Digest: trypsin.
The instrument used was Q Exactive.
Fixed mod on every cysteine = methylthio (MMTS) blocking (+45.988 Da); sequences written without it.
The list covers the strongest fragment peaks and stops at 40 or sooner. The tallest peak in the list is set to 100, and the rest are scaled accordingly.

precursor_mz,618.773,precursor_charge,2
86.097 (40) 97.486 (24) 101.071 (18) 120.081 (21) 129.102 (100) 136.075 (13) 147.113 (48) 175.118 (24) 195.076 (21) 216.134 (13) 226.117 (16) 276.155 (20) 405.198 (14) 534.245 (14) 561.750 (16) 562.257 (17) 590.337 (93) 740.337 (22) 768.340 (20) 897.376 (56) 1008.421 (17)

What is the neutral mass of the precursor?
The neutral mass is 1235.531 Da, from (m/z − 1.00728) × 2.

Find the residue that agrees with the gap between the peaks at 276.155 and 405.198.
Difference 129.043, in line with glutamate (E) (residue mass 129.043).

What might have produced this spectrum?
NPQEAYEEEK [99%]

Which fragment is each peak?
y1: 147.113
y2: 276.155
y3: 405.198
y6: 768.340
y7: 897.376
y9(2+): 561.750
y1-H2O: 129.102
y8-NH3: 1008.421
b2-NH3: 195.076
imm Q: 101.071
imm Y: 136.075
y9(2+)+i: 562.257

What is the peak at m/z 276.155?
Identity of m/z 276.155: y2 - the last 2 residues (EK), charge 1+.